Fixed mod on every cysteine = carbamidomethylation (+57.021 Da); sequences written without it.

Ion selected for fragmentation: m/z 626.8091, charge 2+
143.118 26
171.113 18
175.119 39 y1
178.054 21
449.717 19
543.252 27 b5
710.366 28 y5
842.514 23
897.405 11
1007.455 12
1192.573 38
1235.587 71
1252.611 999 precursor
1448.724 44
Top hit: RDVGDMQLYR (60%)

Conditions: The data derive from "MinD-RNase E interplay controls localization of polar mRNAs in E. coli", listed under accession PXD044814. Sample: Escherichia coli. The study asks which proteins localize E. coli mRNAs to the cell poles. Polar transcripts tagged with MS2 binding sites, or an untagged binding-site control, were expressed in a minicell-producing strain. Proteins bound to MS2-GFP were pulled down from purified minicells with anti-GFP and identified by LC-MS/MS. Recorded for this sample: strain: chi1488 (minicell-producing); material: minicells (cell poles); extract: anti-GFP pull-down of MS2-GFP-bound RNA, on-bead tryptic digest. For digestion, trypsin was used. MS used: Q Exactive Plus. Note that fragments of known charge are reported as if singly charged.